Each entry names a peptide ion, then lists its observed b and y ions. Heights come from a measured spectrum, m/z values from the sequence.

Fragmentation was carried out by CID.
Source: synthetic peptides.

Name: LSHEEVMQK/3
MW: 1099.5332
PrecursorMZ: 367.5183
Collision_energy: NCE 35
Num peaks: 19
147.113 33 y1
203.610 22 y3^2
234.116 22 b4^2
253.144 44 y4^2
275.171 78 y2
298.637 78 b5^2
338.182 44 b3
348.172 67 b6^2
406.212 377 y3
450.716 78 y7^2
467.225 22 b4
477.721 11 b8^2
494.232 999 y8^2
505.280 100 y4
596.267 89 b5
634.323 22 y5
695.336 44 b6
763.365 33 y6
826.376 11 b7

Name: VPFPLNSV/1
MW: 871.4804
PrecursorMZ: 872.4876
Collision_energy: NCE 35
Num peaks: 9
319.161 30 y3
344.197 20 b3
441.250 20 b4
529.298 999 y5
554.334 90 b5
668.377 190 b6
676.366 320 y6
755.409 240 b7
773.419 240 y7

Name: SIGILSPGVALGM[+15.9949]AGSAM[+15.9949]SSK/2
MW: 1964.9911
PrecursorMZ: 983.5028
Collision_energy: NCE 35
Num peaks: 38
321.177 20 y3
371.229 40 b4
468.212 30 y4
484.313 60 b5
536.244 50 y11^2
539.249 30 y5
571.345 80 b6
626.281 40 y6
649.808 20 y14^2
668.398 10 b7
683.303 100 y7
698.334 220 y15^2
741.850 180 y16^2
754.340 80 y8
798.392 140 y17^2
824.488 160 b9
854.934 30 y18^2
883.445 160 y19^2
895.525 100 b10
901.375 60 y9
939.987 10 y20^2
958.397 320 y10
1008.609 100 b11
1065.630 30 b12
1071.481 210 y11
1142.518 420 y12
1212.666 60 b13
1241.586 40 y13
1283.703 40 b14
1298.608 60 y14
1340.724 30 b15
1395.661 999 y15
1427.756 20 b16
1482.693 450 y16
1498.793 30 b17
1595.777 80 y17
1645.829 30 b18
1819.893 10 b20

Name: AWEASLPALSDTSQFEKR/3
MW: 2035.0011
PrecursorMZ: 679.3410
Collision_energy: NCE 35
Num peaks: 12
258.124 130 b2
387.166 50 b3
458.203 30 b4
545.235 20 b5
641.325 20 y11^2
658.320 40 b6
689.852 190 y12^2
746.394 100 y13^2
789.910 290 y14^2
825.428 460 y15^2
826.409 110 b8
889.950 999 y16^2

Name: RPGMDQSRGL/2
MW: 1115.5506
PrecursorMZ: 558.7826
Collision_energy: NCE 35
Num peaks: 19
189.123 51 y2
254.161 463 b2
311.183 31 b3
338.175 41 y6^2
343.158 21 b6^2
345.224 72 y3
386.674 31 b7^2
432.257 72 y4
442.223 196 b4
464.725 886 b8^2
480.732 278 y9^2
493.235 999 b9^2
560.315 21 y5
675.342 103 y6
685.309 144 b6
772.341 165 b7
806.383 21 y7
863.404 556 y8
960.457 608 y9

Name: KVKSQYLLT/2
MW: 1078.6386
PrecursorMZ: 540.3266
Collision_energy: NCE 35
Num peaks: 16
228.171 50 b2
233.150 80 y2
356.266 60 b3
424.255 190 b7^2
426.745 10 y7^2
443.298 30 b4
476.279 20 y8^2
480.797 999 b8^2
509.297 140 y4
571.356 50 b5
724.388 10 y6
734.420 100 b6
847.504 300 b7
852.483 60 y7
951.551 60 y8
960.588 60 b8

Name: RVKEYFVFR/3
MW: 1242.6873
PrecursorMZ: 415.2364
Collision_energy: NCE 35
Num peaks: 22
175.119 355 y1
192.640 22 b3^2
211.132 111 y3^2
256.177 178 b2
257.161 233 b4^2
284.666 144 y4^2
322.187 833 y2
338.692 433 b5^2
366.197 222 y5^2
384.272 666 b3
421.256 955 y3
430.719 33 y6^2
461.761 55 b7^2
494.766 155 y7^2
513.314 322 b4
535.295 78 b8^2
544.300 155 y8^2
568.324 999 y4
676.378 133 b5
731.388 211 y5
823.446 22 b6
860.430 33 y6